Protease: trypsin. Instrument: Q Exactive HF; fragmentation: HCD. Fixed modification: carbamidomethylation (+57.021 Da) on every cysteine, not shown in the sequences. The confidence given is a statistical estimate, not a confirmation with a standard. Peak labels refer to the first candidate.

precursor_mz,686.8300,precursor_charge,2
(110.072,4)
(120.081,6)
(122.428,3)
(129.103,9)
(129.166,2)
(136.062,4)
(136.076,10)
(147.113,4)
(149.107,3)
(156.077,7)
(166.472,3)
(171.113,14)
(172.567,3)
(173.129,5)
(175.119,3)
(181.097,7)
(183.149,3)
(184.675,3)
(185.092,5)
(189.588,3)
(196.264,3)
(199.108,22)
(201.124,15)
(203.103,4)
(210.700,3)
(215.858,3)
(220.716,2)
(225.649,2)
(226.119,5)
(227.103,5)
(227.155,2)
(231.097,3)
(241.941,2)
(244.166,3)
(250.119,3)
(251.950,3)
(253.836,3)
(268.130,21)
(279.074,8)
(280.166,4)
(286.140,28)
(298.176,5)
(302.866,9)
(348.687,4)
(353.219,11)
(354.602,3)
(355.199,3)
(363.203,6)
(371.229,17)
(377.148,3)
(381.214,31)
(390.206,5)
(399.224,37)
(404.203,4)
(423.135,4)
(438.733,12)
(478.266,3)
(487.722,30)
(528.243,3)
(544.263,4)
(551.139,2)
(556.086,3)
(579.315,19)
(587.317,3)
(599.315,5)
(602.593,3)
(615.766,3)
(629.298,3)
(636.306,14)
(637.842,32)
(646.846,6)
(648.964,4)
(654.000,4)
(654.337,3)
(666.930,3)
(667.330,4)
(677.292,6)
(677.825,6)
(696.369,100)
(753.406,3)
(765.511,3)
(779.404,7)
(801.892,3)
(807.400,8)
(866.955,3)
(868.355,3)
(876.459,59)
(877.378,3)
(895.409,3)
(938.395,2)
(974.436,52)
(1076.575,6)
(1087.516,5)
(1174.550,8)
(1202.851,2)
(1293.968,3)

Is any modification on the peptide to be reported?
Yes, phosphorylation on T6.

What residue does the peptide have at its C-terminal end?
Proline, symbol P.

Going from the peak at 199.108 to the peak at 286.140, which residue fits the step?
The observed gap, 87.032, agrees with the residue mass of serine (S), 87.032.

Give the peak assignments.
y5 599.315, y6 +P 696.369, y6(2+) 348.687, y7 +T(ph) 877.378, y8 +P 974.436, y8(2+) 487.722, y9 +L 1087.516, y9(2+) 544.263, y10 +S 1174.550, y11(2+) +P 636.306, b2 +TP 199.108, b3 +S 286.140, b4 +L 399.224, b6 +PT(ph) 677.292, b11(2+) 629.298, y2-18 227.103, y7-98 779.404, y7-98(2+) 390.206, y8-98 876.459, y8-98(2+) 438.733, y10-98 1076.575, y11-98(2+) 587.317, b2-18 181.097, b3-18 268.130, b4-18 381.214, b5-18 478.266, b6-98 579.315, a2 171.113, a4 371.229, precursor-98(2+) 637.842, precursor-18(2+) 677.825, int SL-28 173.129, int PS 185.092, int SL 201.124, int PT(ph) 279.074, int PSL-18 280.166, int PSL 298.176

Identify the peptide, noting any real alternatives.
TPSLPT(ph)PPTREP
Confidence: 0.99

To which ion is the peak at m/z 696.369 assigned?
Ion: y6. m/z: 696.369. Corresponds to the last 6 residues (PPTREP), charge 1+.

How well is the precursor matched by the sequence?
Referenced to the computed m/z of 686.8290, the error is +1.4 ppm.

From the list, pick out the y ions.
y5, y6, y7, y8, y9, y10 and y11.

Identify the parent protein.
Microtubule-associated protein tau (MAPT, P10636), residues 529 to 540.